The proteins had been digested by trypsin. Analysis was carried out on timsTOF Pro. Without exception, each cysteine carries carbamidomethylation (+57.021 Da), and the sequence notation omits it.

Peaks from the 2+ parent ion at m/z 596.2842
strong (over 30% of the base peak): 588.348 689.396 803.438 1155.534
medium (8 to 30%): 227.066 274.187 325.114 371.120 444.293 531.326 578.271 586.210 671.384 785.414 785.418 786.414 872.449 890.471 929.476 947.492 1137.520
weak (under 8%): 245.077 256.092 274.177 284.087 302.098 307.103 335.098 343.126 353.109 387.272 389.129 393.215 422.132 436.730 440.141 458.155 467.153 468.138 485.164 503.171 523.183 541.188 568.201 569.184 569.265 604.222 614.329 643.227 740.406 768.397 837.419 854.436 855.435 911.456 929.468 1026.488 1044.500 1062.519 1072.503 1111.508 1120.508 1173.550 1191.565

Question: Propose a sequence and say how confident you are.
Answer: EDGSNTGSGLVR (confidence 0.99)

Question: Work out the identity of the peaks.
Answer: 274.19: y2; 387.27: y3; 444.29: y4; 531.33: y5; 588.35: y6; 689.40: y7; 803.44: y8; 890.47: y9; 947.49: y10; 1062.52: y11; 245.08: b2; 302.10: b3; 389.13: b4; 503.17: b5; 604.22: b6; 671.38: y7-H2O; 786.41: y8-NH3; 393.22: y8-H2O++; 436.73: y9-H2O++; 929.48: y10-H2O; 1044.50: y11-H2O; 227.07: b2-H2O; 284.09: b3-H2O; 371.12: b4-H2O; 485.16: b5-H2O; 586.21: b6-H2O; 643.23: b7-H2O; 1191.57: parent

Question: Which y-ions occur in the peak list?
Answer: y2, y3, y4, y5, y6, y7, y8, y9, y10 and y11.

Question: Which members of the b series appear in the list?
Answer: b2, b3, b4, b5 and b6.